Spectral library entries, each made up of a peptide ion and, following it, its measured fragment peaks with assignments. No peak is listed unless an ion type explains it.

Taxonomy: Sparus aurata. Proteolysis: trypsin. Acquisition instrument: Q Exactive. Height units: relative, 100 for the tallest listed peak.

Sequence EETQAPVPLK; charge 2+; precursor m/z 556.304
84.045 : 17.7 [imm(E-H2O)]
84.081 : 14.1 [imm(K-NH3)]
86.097 : 35.1 [imm(L/I)]
101.071 : 9.4 [imm(Q)]
102.055 : 10.2 [a1]
129.102 : 12.3 [y1-H2O]
130.086 : 9.4 [y1-NH3]
141.102 : 10.6 [AP-CO internal]
147.113 : 27.8 [y1]
169.097 : 5.7 [AP internal]
169.133 : 8.5 [PV-CO internal]
183.149 : 11.7 [PL-CO internal]
197.129 : 7.1 [PV internal]
211.144 : 12.8 [PL internal]
212.103 : 8.3 [TQ-H2O internal]
230.114 : 23.4 [TQ internal]
231.097 : 20.4 [a2]
241.082 : 18.5 [b2-H2O]
259.093 : 7.2 [b2]
260.196 : 8.3 [y2]
342.129 : 11.1 [b3-H2O]
357.249 : 100.0 [y3]
407.265 : 5.3 [PVPL internal]
470.187 : 6.3 [b4-H2O]
541.225 : 5.5 [b5-H2O]
553.371 : 23.3 [y5]
624.408 : 22.1 [y6]
735.442 : 6.6 [y7-NH3]
853.512 : 6.0 [y8]
Confidence in the match: confident